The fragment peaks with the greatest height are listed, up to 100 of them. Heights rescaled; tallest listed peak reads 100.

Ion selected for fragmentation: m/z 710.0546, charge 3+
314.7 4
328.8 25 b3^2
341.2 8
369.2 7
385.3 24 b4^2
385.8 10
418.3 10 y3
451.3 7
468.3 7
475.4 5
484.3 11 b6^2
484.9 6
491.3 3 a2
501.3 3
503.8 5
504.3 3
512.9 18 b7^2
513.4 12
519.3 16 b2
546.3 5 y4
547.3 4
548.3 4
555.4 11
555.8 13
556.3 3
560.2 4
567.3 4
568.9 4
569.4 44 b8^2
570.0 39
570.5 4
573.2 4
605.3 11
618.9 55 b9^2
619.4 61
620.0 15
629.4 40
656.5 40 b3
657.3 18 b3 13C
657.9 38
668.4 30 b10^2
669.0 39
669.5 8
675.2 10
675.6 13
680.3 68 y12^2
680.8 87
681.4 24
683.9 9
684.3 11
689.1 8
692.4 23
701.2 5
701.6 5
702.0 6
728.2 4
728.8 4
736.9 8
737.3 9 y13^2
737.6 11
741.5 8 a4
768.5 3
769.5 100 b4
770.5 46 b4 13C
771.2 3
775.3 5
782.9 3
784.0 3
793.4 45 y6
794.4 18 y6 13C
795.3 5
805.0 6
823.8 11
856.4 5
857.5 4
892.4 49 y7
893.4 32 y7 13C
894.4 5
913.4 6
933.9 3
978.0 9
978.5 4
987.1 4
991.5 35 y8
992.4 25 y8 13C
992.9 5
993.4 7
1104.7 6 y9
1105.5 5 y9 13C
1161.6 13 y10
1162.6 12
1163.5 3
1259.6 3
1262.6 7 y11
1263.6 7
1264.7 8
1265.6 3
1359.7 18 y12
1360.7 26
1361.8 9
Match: [+304.2071]-LTHLPTGIVVSC[+57.0215]QNER, moderate; or [+304.2071]-ITHIPTGIVVSC[+57.0215]QNER, very low
Precursor neutral mass: 2127.142 Da

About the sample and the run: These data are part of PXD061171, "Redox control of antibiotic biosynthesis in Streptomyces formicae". The analysed material came from Streptomyces formicae. Conditions of this sample: material: whole-cell biomass; medium: SFM agar; time: 5 days growth. The digesting enzyme was trypsin. The peptide ions were fragmented by CID; the mass spectrometer was Orbitrap Eclipse. MS2 resolution: low (0.5 m/z tolerance).